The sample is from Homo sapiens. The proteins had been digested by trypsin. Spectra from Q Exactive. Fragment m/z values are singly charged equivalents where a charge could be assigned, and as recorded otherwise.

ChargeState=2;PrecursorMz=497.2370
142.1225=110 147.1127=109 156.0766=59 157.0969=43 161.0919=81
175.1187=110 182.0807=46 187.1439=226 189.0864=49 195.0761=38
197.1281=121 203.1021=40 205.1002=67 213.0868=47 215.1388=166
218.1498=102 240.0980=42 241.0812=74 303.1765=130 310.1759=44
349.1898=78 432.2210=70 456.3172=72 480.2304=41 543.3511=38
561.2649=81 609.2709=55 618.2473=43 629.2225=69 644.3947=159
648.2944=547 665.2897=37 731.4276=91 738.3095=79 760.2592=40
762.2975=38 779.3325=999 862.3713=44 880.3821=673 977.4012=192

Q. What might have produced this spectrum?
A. ITMSEEQR
ID confidence: near certain, 99%

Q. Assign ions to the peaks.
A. y1 at 175.1187; y2 at 303.1765; y3 at 432.2210; y4 at 561.2649; y5 at 648.2944; y6 at 779.3325; y7 at 880.3821; b2 at 215.1388; y7-H2O at 862.3713; b2-H2O at 197.1281; a2 at 187.1439

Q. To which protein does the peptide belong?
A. SH3 domain-binding glutamic acid-rich-like protein 2 (SH3BGRL2, Q9UJC5), residues 39 to 46.

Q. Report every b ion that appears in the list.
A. b2.

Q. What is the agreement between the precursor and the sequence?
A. Calculation gives m/z 497.2371, hence an error of -0.2 ppm.